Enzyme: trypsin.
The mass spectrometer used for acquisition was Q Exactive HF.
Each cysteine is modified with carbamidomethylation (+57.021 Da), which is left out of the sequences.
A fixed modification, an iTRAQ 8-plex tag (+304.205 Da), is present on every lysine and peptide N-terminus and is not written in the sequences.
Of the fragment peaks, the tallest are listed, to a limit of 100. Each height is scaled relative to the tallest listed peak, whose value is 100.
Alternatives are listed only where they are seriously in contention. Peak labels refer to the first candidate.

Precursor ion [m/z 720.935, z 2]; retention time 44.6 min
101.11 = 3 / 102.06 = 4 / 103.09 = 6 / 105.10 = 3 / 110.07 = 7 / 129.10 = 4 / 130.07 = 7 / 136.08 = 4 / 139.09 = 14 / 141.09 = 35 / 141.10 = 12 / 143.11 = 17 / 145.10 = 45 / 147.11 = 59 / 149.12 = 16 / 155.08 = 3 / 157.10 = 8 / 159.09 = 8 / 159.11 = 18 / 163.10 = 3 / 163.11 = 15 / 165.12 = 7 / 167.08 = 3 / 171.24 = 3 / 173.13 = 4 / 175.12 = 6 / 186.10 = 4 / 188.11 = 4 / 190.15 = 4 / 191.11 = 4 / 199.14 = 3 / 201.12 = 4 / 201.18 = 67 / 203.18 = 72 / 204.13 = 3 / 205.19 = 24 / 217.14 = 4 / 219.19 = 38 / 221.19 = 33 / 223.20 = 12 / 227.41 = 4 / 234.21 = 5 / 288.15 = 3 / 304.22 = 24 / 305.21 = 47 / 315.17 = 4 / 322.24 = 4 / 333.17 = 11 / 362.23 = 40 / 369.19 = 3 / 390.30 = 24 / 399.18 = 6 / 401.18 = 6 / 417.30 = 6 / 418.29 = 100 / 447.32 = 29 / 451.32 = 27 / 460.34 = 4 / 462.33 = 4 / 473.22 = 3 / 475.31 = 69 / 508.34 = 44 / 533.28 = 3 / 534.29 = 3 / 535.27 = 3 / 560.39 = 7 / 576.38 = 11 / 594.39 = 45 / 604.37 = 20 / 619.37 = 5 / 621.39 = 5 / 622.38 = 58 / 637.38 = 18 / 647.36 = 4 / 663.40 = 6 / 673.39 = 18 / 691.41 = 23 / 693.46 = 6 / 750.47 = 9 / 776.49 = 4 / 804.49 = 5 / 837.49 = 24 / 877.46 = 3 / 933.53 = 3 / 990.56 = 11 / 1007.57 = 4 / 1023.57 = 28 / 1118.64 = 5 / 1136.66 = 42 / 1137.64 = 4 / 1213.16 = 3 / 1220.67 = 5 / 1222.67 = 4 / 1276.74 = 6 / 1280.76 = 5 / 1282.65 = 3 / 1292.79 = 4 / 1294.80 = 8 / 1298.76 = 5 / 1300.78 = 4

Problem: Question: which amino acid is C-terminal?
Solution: That is lysine (K).

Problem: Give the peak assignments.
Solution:
451.32  y1+ +K
508.34  y2+ +G
637.38  y3+ +E
750.47  y4+ +L
837.49  y5+ +S
1023.57  y6+ +W
418.29  b1+ +I
604.37  b2+ +W
691.41  b3+ +S
804.49  b4+ +L
933.53  b5+ +E
990.56  b6+ +G
619.37  y3-H2O+
673.39  b3-H2O+
390.30  a1+
576.38  a2+
663.40  a3+
102.06  imm(E)
159.09  imm(W)
305.21  intact tag

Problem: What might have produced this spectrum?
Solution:
1. IWSLEGK - confident, 99%

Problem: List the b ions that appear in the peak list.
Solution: b1, b2, b3, b4, b5 and b6.

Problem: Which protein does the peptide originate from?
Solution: Ribosome biogenesis protein WDR12 (WDR12, A0A452DZW3), residues 125 to 131.

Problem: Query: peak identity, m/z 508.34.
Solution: m/z 508.34 is y2+: the last 2 residues (GK), charge 1+.